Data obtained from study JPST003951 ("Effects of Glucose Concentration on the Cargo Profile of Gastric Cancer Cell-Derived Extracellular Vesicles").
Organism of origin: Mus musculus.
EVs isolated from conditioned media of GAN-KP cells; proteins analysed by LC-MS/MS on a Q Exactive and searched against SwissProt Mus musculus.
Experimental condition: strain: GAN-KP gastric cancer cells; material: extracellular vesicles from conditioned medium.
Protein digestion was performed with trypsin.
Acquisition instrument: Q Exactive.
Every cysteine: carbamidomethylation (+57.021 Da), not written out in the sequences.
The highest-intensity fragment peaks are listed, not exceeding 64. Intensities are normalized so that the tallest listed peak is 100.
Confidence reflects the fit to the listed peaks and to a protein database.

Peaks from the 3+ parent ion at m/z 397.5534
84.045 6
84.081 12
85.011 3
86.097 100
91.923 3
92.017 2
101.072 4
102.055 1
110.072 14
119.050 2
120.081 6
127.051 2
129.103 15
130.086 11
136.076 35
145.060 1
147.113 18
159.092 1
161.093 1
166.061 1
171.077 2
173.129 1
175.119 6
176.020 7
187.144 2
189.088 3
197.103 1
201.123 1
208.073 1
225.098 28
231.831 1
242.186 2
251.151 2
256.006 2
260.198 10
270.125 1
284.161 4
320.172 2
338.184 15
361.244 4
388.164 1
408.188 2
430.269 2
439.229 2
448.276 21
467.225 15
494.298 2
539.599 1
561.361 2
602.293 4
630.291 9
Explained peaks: 147.113 is y1, 260.198 is y2, 361.244 is y3, 448.276 is y4, 561.361 is y5, 225.098 is b2, 338.184 is b3, 467.225 is b4, 630.291 is b5, 129.103 is y1-H2O, 130.086 is y1-NH3, 242.186 is y2-H2O, 430.269 is y4-H2O, 320.172 is b3-H2O, 197.103 is a2, 439.229 is a4, 602.293 is a5, 161.093 is ST-CO internal, 171.077 is ST-H2O internal, 173.129 is LS-CO internal, 189.088 is ST internal, 201.123 is LS internal, 251.151 is HL internal, 84.045 is imm. E-H2O, 84.081 is imm. K-NH3, 86.097 is imm. L/I, 102.055 is imm. E, 110.072 is imm. H, 136.076 is imm. Y
Interpretation: SHLEYLSTLK
Chance of being right: 0.99
Molecular formula: C54H87N13O17 | Theoretical neutral mass: 1189.6343 Da | Precursor mass error: +3.4 ppm | Cleavages seen: 8 of 9 | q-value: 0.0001 | Neutral mass: 1189.638 Da | Order not shown by the fragments: S1-H2